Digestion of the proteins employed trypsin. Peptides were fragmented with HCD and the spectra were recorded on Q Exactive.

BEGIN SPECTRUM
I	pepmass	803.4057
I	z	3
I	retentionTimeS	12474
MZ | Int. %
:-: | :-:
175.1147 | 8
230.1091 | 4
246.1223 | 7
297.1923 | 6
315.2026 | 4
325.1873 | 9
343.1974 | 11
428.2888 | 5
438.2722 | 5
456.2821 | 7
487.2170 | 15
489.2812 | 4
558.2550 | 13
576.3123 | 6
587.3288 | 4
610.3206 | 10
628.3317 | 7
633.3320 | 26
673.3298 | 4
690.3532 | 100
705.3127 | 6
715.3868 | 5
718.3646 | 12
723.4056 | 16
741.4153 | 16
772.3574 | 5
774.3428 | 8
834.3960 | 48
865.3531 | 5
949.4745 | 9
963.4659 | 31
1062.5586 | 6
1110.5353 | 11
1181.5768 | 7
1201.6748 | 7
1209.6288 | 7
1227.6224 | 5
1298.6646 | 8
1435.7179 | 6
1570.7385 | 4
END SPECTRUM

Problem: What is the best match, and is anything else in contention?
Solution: AGTIIGDLPPYEAFC(+57.02)IGGSNSIR
Assignment confidence: confident
Could also be: none

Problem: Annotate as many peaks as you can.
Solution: a4 at 315.2026, b4-H2O at 325.1873, b4 at 343.1974, a5 at 428.2888, b5-H2O at 438.2722, b5 at 456.2821, int. PPYE at 487.2170, y4 at 489.2812, int. PPYEA at 558.2550, y5 at 576.3123, b7-H2O at 610.3206, b7 at 628.3317, y6 at 633.3320, y7-NH3 at 673.3298, y7 at 690.3532, b8-H2O at 723.4056, b8 at 741.4153, y15²⁺ at 834.3960, y9 at 963.4659, y10 at 1110.5353, y11 at 1181.5768, b12-H2O at 1209.6288, b12 at 1227.6224, b13 at 1298.6646, y14 at 1570.7385

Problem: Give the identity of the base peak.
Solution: The ion at m/z 690.3532 is y7, corresponding to the last 7 residues (GGSNSIR), charge 1+.

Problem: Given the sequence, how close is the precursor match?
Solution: theoretical_mz=803.4020; error=+4.6 ppm.